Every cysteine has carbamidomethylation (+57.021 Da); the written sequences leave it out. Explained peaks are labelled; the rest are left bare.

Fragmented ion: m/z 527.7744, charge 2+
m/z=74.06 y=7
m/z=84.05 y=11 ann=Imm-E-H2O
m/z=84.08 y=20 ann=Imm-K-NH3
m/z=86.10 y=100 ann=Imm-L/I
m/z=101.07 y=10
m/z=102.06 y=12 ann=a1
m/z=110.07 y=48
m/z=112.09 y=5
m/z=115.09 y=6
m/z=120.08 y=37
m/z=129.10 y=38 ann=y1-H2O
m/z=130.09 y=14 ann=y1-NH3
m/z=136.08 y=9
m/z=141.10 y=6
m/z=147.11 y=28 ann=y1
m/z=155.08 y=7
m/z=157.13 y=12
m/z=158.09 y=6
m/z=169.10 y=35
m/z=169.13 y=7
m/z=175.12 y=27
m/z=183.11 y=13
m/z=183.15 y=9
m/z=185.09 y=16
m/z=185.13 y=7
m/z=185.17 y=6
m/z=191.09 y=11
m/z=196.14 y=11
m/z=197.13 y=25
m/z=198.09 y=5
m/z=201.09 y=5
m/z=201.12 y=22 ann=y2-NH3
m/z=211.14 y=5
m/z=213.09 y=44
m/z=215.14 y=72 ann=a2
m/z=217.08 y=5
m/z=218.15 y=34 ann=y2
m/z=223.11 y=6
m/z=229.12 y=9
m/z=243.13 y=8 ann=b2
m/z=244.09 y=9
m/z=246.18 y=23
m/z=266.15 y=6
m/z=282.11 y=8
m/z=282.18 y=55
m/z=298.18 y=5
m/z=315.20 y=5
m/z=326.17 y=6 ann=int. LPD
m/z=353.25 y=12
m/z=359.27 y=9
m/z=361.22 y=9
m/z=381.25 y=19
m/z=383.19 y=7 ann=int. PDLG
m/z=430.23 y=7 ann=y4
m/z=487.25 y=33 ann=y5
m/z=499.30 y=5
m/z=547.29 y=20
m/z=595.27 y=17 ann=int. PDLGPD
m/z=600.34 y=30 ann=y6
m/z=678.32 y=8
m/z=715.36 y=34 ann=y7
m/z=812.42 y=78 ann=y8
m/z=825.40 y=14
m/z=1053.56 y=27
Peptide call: ELPDLGPDAK, 99%
Formula: C46H75N11O17 | Theoretical neutral mass: 1053.5342 Da | Intensity explained: 47% | Bond coverage: 7 of 9 | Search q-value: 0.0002 | Protein match: Acyl carrier protein (SRIMR7_20490, A0ABY3Z4T9) | Protein positions: 28-37 | Organism: Streptomyces rimosus

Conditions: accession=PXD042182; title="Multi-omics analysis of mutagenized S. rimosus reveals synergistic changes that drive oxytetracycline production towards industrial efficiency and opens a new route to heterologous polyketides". Sample organism: Streptomyces rimosus subsp. rimosus. The protein sample was treated with trypsin for digestion. Measured on Q Exactive HF. Fragment m/z values are singly charged equivalents where a charge could be assigned, and as recorded otherwise.